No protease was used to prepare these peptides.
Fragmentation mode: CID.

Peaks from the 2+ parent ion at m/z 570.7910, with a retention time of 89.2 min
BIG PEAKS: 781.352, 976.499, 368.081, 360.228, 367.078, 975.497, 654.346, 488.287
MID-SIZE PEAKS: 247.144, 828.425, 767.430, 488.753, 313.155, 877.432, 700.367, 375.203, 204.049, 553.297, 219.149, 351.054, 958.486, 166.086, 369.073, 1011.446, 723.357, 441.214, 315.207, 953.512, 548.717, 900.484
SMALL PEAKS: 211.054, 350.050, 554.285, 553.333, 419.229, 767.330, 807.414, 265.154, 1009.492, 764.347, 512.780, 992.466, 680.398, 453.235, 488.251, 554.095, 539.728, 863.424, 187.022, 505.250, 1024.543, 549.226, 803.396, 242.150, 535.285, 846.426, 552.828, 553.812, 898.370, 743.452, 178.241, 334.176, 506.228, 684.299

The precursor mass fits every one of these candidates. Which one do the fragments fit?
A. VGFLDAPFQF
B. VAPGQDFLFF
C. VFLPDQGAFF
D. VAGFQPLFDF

Pick C, VFLPDQGAFF. Matches (b and y ions) = 4 for A, 4 for B, 10 for C and 3 for D.

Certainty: 99%
Peaks accounted for:
mz,ion
166.086,y1
219.149,a2
247.144,b2
313.155,y2
360.228,b3
441.214,y4
684.299,y6
700.367,b6
781.352,y7
828.425,b8
975.497,b9
Probably co-isolated: TFAVTDELVF, 2+, precursor 571.29. Ions: y2 265.154, b4 419.229, y6 723.357, b7 764.347, b8 877.432, b9 976.499